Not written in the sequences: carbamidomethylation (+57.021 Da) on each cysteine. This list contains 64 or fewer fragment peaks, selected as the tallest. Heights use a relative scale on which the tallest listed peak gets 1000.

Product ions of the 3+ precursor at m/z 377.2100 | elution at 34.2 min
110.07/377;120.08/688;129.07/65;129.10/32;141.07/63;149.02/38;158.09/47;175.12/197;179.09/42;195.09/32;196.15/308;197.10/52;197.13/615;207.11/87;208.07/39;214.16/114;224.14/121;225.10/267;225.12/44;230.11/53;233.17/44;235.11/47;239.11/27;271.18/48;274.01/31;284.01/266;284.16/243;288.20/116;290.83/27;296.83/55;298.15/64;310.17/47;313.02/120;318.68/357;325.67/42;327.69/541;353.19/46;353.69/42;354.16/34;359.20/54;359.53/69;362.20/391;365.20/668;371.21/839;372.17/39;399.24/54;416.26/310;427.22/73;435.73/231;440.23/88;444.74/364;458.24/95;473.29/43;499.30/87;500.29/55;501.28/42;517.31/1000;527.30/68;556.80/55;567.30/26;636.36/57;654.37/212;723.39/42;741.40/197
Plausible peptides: {"QLFSHTQLR": "99%"}
PTMs: none
Calculated monoisotopic mass: 1128.6040 Da
Precursor mass error: +3.7 ppm
Bond coverage: 8 of 8
From protein: Spindlin interactor and repressor of chromatin-binding protein (SPINDOC, Q9BUA3)
Protein positions: 277-285
Species: Homo sapiens
Observed mass: 1128.608 Da
Fragment annotation:
175.12: y1 +R
288.20: y2 +L
416.26: y3 +Q
517.31: y4 +T
654.37: y5 +H
327.69: y5++
741.40: y6 +S
371.21: y6++
444.74: y7++ +F
296.83: y7+++
501.28: y8++ +L
158.09: y1-NH3
271.18: y2-NH3
399.24: y3-NH3
499.30: y4-H2O
500.29: y4-NH3
636.36: y5-H2O
318.68: y5-H2O++
723.39: y6-H2O
362.20: y6-H2O++
435.73: y7-H2O++
224.14: b2-H2O
225.12: b2-NH3
458.24: b4-H2O
298.15: b5-H2O++
214.16: a2
197.10: internal SH-CO
207.11: internal FS-CO
225.10: internal SH
230.11: internal TQ
235.11: internal FS
239.11: internal HT
354.16: internal FSH-H2O
372.17: internal FSH
110.07: imm H
120.08: imm F

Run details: The sample was obtained from Homo sapiens. Peptide fragmentation: HCD.